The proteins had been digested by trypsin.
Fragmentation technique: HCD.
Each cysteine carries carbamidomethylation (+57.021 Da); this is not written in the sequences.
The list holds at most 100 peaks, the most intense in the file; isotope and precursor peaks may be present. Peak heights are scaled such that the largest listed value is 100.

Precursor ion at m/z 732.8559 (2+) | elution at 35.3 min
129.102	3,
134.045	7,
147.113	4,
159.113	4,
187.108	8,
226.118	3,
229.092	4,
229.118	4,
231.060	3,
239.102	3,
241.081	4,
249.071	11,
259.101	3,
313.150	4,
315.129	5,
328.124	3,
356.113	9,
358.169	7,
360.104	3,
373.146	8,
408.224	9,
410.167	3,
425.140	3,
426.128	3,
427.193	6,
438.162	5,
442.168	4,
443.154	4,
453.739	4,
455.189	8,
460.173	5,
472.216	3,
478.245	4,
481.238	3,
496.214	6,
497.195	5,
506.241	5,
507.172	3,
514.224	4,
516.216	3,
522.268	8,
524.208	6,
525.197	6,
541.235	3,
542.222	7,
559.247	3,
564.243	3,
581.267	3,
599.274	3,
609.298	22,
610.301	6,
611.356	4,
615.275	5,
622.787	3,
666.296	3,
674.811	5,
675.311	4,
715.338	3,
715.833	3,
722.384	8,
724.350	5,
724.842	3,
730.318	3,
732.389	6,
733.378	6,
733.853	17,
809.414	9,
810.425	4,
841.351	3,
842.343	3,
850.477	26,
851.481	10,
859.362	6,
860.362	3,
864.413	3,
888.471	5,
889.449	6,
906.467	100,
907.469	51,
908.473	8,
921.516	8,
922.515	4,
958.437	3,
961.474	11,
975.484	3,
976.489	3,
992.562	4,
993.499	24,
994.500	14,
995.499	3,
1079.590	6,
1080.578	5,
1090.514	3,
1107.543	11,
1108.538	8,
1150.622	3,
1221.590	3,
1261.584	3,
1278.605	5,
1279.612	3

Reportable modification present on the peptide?
No, none.

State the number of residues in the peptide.
It contains 15 residues.

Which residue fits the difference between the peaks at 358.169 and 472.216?
The residue matching the gap of 114.047 is asparagine (N), residue mass 114.043.

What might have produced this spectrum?
VSGNNSPSLSNGGFK 99%

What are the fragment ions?
y1-H2O (129.102) | y1 (147.113) | a2 (159.113) | b2 (187.108) | b3-H2O (226.118) | internal NN (229.092) | b4 (358.169) | internal SGNN (373.146) | y4 (408.224) | y9++ (453.739) | b5-NH3 (455.189) | b5 (472.216) | y5 (522.268) | b6-H2O (541.235) | b6-NH3 (542.222) | b6 (559.247) | y6 (609.298) | y6 isotope (610.301) | y14-NH3++ (674.811) | y14-NH3++ isotope (675.311) | y7 (722.384) | prec-NH3++ (724.350) | y8 (809.414) | y9-NH3 (889.449) | y9 (906.467) | y9 isotope (907.469) | y9 2nd isotope (908.473) | y10-H2O (975.484) | y10-H2O isotope (976.489) | y10 (993.499) | y10 isotope (994.500) | y10 2nd isotope (995.499) | y11-NH3 (1090.514) | y11 (1107.543) | y11 isotope (1108.538) | y12 (1221.590) | y13-NH3 (1261.584) | y13 (1278.605) | y13 isotope (1279.612)